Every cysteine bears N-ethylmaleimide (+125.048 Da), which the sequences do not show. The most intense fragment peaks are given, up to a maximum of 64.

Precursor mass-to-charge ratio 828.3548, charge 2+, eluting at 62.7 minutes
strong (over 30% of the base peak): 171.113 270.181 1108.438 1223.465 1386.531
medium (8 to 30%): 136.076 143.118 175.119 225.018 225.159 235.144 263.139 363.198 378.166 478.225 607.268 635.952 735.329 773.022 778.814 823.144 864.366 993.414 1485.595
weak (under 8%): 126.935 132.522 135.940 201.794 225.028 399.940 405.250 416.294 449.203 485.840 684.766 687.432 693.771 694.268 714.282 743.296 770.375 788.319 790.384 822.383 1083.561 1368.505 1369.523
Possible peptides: {"VAVYDDEEQEDSTR": 0.99}
Modifications: none
Molecular formula: C67H102N18O31
Error: -0.5 ppm
Matched intensity: 76%
Bond coverage: 12 of 13
Taxon: Drosophila melanogaster
Order not shown by the fragments: S12-T13
Ions assigned:
136.076  Imm-Y
143.118  a2
171.113  b2
175.119  y1
235.144  int VY-CO
263.139  int VY
270.181  b3
363.198  y3
378.166  int VYD
449.203  int AVYD
478.225  y4
607.268  y5
684.766  y11-H2O 2+
693.771  y11 2+
694.268  y11 2+ M+1
735.329  y6
743.296  y12 2+
778.814  y13 2+
864.366  y7
993.414  y8
1108.438  y9
1223.465  y10
1386.531  y11
1485.595  y12

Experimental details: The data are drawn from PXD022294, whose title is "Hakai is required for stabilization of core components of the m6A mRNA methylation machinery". The sample derives from Drosophila melanogaster. Sample details: strain: S2R+; material: cells; genotype: control knockdown (lacZ dsRNA). The digest was prepared with trypsin. Peptides were fragmented with HCD and the spectra were recorded on Q Exactive Plus.